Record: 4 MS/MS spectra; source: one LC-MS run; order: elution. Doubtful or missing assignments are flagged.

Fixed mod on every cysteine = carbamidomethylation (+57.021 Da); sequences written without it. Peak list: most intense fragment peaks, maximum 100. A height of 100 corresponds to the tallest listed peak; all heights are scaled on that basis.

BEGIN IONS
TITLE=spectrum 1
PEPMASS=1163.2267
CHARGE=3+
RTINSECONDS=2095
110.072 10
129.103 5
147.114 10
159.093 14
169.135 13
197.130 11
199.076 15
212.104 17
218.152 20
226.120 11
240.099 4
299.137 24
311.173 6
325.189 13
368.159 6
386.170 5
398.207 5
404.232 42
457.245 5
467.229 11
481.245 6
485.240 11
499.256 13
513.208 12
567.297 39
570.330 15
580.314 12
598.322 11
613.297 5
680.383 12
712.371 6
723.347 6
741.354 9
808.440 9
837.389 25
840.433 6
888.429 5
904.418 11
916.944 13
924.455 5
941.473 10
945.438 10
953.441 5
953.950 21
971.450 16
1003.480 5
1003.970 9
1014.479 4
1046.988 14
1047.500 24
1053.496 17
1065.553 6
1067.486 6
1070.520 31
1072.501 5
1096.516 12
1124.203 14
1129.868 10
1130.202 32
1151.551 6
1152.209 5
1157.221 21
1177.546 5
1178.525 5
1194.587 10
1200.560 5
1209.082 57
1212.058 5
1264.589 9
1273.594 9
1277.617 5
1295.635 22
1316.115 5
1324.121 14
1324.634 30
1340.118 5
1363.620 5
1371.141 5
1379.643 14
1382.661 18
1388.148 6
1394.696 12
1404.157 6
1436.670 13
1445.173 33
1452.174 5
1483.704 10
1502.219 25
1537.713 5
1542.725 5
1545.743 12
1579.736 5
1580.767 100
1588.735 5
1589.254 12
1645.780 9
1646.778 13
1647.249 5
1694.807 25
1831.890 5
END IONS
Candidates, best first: {"VPNSSLNQTEPQVSSSHNPTSTEEQQLYWAK at M+1": "99%"}
Modified residues: none
Formula: C149H228N42O55
Monoisotopic mass: 3485.6335 Da
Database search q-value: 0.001
Explained peaks:
  110.072 imm(H)
  129.103 y1-H2O
  147.114 y1
  159.093 imm(W)
  169.135 a2
  197.130 b2
  212.104 internal PN
  218.152 y2
  226.120 internal PQ
  299.137 internal PNS
  311.173 b3
  325.189 internal PQV
  368.159 internal EQQ-H2O
  386.170 internal EQQ
  398.207 b4
  404.232 y3
  457.245 a5
  467.229 b5-H2O
  485.240 b5
  499.256 internal EQQL
  567.297 y4
  570.330 a6
  580.314 b6-H2O
  598.322 b6
  613.297 internal PNSSLN
  680.383 y5
  712.371 b7
  808.440 y6
  840.433 b8
  888.429 b17-NH3++
  924.455 b9-NH3
  941.473 b9
  945.438 b18-NH3++
  953.950 b18++
  1003.480 y17++
  1046.988 y18++
  1053.496 b10-NH3
  1065.553 y8
  1070.520 b10
  1096.516 b21++
  1129.868 y30+++
  1130.202 y30+++ isotope
  1151.551 y20-H2O++
  1157.221 precursor-NH3+++
  1177.546 y9-NH3
  1194.587 y9
  1200.560 y21-NH3++
  1209.082 y21++
  1264.589 y22-H2O++
  1273.594 y22++
  1277.617 b12-H2O
  1295.635 b12
  1324.121 y23++
  1324.634 y23++ isotope
  1340.118 b25++
  1379.643 y24-NH3++
  1382.661 y11
  1388.148 y24++
  1394.696 b13
  1404.157 b26++
  1436.670 y25-NH3++
  1445.173 y25++
  1452.174 b27-NH3++
  1483.704 y12
  1579.736 y28-H2O++
  1580.767 y13
  1588.735 y28++
  1645.780 y29++
  1694.807 y14
  1831.890 y15

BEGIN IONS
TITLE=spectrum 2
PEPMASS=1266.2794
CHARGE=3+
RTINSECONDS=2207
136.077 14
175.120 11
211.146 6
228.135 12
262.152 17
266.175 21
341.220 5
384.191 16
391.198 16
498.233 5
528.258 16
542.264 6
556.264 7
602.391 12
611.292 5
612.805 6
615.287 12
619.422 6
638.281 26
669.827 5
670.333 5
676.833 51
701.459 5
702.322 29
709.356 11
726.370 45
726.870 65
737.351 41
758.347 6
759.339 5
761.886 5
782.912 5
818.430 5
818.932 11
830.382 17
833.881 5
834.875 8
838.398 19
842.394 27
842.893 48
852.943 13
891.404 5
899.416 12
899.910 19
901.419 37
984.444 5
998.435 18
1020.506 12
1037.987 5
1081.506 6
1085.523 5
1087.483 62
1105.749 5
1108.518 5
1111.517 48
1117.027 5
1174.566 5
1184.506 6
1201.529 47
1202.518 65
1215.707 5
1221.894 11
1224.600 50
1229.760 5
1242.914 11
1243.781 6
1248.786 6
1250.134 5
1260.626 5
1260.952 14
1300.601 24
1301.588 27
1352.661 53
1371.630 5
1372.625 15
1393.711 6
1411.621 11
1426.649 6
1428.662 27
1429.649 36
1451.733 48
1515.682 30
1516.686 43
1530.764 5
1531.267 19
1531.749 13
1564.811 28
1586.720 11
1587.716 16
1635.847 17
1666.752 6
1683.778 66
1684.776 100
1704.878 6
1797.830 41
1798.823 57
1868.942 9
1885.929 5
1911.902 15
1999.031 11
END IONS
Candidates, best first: {"LEEEHVTCLLQVLASYIN[Deamidated]PASGAVNGEAQSSHESR": "65%", "LEEEHVTCLLQVLASYINPASGAVN[Deamidated]GEAQSSHESR": "15%", "something unlisted": "20%"}
Explained peaks (first sequence):
  136.077 imm(Y)
  175.120 y1
  228.135 internal QV
  262.152 y2
  341.220 internal LQV
  384.191 internal PASGA
  391.198 y3
  528.258 y4
  556.264 b9++
  612.805 b10++
  615.287 y5
  638.281 b5
  676.833 b11++
  702.322 y6
  709.356 a6
  726.370 b12++
  726.870 b12++ isotope
  737.351 b6
  758.347 y15++
  782.912 b13++
  818.430 b14++
  830.382 y7
  833.881 y17-NH3++
  838.398 b7
  842.394 y17++
  842.893 y17++ isotope
  852.943 b15-H2O++
  891.404 y18-NH3++
  899.910 y18++
  901.419 y8
  998.435 b8
  1037.987 y20++
  1081.506 y21++
  1087.483 y10
  1108.518 y22-NH3++
  1111.517 b9
  1117.027 y22++
  1184.506 y11-NH3
  1201.529 y11
  1224.600 b10
  1300.601 y12
  1352.661 b11
  1371.630 y13
  1411.621 y14-NH3
  1428.662 y14
  1451.733 b12
  1515.682 y15
  1516.686 y15 isotope
  1530.764 y29++
  1531.267 y29++ isotope
  1564.811 b13
  1586.720 y16
  1587.716 y16 isotope
  1635.847 b14
  1666.752 y17-NH3
  1683.778 y17
  1684.776 y17 isotope
  1704.878 b15-H2O
  1798.823 y18
  1868.942 b16-NH3
  1885.929 b16
  1911.902 y19
  1999.031 b17

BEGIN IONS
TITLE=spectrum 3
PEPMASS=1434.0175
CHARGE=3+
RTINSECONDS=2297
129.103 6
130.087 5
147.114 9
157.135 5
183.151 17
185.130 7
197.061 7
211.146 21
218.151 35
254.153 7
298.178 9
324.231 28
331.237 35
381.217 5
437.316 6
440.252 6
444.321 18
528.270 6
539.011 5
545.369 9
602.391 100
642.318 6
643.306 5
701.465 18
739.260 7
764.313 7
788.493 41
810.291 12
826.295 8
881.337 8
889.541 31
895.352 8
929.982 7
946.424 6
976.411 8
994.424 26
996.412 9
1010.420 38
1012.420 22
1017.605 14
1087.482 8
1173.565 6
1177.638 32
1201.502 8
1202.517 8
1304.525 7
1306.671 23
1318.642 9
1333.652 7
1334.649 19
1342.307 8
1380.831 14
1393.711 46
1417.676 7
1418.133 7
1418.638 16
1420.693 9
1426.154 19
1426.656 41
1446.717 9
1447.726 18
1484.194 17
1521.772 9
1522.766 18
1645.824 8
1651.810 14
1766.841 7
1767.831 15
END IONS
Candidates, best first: {"AIASCTCMVP[Oxidation]LLLPLSTENGEEEDEQSECQTSVGTLLAK at M+3": "65%", "AIASCTCM[Oxidation]VPLLLPLSTENGEEEDEQSECQTSVGTLLAK at M+3": "20%", "AIASCTCM[Oxidation]VPLLLPLSTEN[Deamidated]GEEEDEQSECQTSVGTLLAK at M+2": "10%"}
Explained peaks (first sequence):
  129.103 y1-H2O
  130.087 y1-NH3
  147.114 y1
  157.135 a2
  183.151 internal LP-CO
  185.130 b2
  211.146 internal LP
  218.151 y2
  298.178 internal PLS
  324.231 internal LLP
  331.237 y3
  437.316 internal LLLP
  444.321 y4
  528.270 internal PLSTE
  545.369 y5
  602.391 y6
  642.318 internal PLSTEN
  701.465 y7
  764.313 b7
  788.493 y8
  889.541 y9
  895.352 b8
  976.411 b9-H2O
  994.424 b9
  1017.605 y10
  1177.638 y11
  1306.671 y12
  1333.652 b12
  1334.649 b12 isotope
  1393.711 y13
  1426.154 y26++
  1426.656 y26++ isotope
  1446.717 b13
  1447.726 b13 isotope
  1521.772 y14
  1522.766 y14 isotope

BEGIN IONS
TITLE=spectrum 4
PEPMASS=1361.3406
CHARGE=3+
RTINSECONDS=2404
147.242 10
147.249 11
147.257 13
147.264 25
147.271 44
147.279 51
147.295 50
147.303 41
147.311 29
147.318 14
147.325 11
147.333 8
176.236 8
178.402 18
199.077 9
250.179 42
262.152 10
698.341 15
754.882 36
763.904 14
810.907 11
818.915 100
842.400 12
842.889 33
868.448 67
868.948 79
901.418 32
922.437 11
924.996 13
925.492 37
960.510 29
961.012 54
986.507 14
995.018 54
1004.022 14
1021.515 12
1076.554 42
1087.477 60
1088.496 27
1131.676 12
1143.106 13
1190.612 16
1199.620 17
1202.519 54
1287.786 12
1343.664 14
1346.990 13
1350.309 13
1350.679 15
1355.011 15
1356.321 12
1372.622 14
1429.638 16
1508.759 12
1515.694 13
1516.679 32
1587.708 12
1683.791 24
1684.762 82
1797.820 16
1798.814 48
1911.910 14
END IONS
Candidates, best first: {"QRLEEEHVTCLLQVLASYINPASGAVN[Deamidated]GEAQSSHESR at M+1": "90%"}
Modified residues: deamidation on N27
Formula: C171H274N52O62S
Monoisotopic mass: 4079.9607 Da
Explained peaks:
  262.152 y2
  698.341 b11++
  754.882 b12++
  818.915 b13++
  842.889 y17++
  868.448 b14++
  868.948 b14++ isotope
  901.418 y8
  922.437 b7
  924.996 b15++
  925.492 b15++ isotope
  960.510 b16++
  961.012 b16++ isotope
  995.018 b17-H2O++
  1004.022 b17++
  1021.515 b8
  1076.554 b18-H2O++
  1087.477 y10
  1190.612 b20-NH3++
  1202.519 y11
  1343.664 y26++
  1355.011 precursor-H2O+++
  1372.622 y13
  1429.638 y14
  1508.759 b12
  1516.679 y15
  1587.708 y16
  1684.762 y17
  1798.814 y18
  1911.910 y19

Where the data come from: Sample organism: Sus scrofa domesticus. Sample conditions: strain: IPEC-J2; material: cells; genotype: overexpression of Flag-BIRC6-236aa; treatment: TGEV infection; dose: 1 MOI; time: 12 h after infection. The peptides come from proteins digested with trypsin. Data were collected with HCD fragmentation on Orbitrap Fusion Lumos.